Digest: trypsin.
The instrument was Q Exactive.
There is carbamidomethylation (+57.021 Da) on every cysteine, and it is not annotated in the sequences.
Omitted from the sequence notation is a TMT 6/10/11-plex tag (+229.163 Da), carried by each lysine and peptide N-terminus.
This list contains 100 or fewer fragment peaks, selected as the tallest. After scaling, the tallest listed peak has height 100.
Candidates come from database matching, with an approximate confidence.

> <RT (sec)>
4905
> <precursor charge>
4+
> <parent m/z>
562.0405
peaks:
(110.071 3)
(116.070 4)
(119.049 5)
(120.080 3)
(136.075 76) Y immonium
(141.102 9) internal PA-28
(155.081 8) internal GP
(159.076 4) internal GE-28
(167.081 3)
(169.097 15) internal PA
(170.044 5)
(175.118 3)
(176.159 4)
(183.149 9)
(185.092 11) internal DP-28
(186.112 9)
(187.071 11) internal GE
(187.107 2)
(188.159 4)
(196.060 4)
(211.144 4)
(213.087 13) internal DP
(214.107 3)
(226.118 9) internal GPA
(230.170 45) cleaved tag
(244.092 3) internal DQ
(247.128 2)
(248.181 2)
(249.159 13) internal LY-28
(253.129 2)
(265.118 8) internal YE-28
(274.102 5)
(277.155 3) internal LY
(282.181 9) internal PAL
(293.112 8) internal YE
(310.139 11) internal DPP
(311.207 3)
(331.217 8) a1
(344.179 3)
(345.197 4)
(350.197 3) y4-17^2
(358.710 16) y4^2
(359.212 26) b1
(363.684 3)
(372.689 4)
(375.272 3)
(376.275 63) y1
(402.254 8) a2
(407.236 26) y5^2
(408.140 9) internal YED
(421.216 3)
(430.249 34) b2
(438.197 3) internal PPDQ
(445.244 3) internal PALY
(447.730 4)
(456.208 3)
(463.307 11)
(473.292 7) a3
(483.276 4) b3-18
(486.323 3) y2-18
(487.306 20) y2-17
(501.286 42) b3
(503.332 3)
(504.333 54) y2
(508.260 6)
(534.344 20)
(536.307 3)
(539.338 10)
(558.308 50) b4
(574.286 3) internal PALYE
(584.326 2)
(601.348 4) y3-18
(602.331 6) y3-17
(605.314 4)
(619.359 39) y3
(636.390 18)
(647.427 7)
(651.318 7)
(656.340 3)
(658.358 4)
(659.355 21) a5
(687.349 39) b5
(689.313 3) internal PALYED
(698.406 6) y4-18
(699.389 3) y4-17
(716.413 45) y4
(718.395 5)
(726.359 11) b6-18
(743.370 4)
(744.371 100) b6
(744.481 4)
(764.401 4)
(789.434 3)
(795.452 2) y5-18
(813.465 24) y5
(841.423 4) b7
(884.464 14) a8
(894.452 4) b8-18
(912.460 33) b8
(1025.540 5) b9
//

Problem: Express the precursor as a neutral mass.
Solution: First m/z − 1.00728, then × 4: 2244.133 Da.

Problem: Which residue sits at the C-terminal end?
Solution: It is lysine (K).

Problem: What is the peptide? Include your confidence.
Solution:
  EAAGEGPALYEDPPDQK: very strong, 99%

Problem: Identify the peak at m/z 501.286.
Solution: m/z 501.286 is assigned as b3, that is, the first 3 residues (EAA), charge 1+.

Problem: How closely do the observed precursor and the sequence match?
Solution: The calculated value is m/z 562.0402, and the resulting error is +0.6 ppm.